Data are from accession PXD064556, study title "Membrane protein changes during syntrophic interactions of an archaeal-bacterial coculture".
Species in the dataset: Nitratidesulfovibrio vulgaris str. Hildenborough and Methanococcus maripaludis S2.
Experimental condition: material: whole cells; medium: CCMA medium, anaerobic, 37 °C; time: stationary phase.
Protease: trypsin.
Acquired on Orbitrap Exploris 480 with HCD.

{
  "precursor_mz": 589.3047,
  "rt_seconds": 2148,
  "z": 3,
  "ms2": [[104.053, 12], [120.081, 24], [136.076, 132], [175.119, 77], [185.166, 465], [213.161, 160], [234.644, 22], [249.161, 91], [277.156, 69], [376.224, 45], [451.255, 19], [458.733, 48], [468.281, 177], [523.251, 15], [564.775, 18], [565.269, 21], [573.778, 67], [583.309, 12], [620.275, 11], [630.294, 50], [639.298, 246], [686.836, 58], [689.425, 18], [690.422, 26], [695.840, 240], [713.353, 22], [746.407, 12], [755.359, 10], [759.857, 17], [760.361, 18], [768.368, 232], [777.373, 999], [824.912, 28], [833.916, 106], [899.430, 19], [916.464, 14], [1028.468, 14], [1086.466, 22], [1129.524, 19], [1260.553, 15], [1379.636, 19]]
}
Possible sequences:
1. VIYLMTEWFDHRR [99%]
Calculated monoisotopic mass: 1764.8770 Da
Bonds covered: 10 of 12
Protein match: CTP synthase (pyrG, Q72BL2)
Protein positions: 414-426
Protein's organism: Nitratidesulfovibrio vulgaris
Neutral mass: 1764.892 Da
Residues the ladder does not order: W8-F9, H11-R12
Peaks accounted for:
175.12 → y1
468.28 → y3
234.64 → y3(2+)
583.31 → y4
916.46 → y6
458.73 → y6(2+)
523.25 → y7(2+)
573.78 → y8(2+)
639.30 → y9(2+)
695.84 → y10(2+)
777.37 → y11(2+)
833.92 → y12(2+)
213.16 → b2
376.22 → b3
451.26 → y3-NH3
713.35 → y5-NH3
899.43 → y6-NH3
1028.47 → y7-NH3
1129.52 → y8-NH3
564.78 → y8-H2O(2+)
565.27 → y8-NH3(2+)
1260.55 → y9-NH3
630.29 → y9-H2O(2+)
686.84 → y10-H2O(2+)
768.37 → y11-H2O(2+)
824.91 → y12-H2O(2+)
185.17 → a2
249.16 → IY-CO internal
277.16 → IY internal
104.05 → immonium M
120.08 → immonium F
136.08 → immonium Y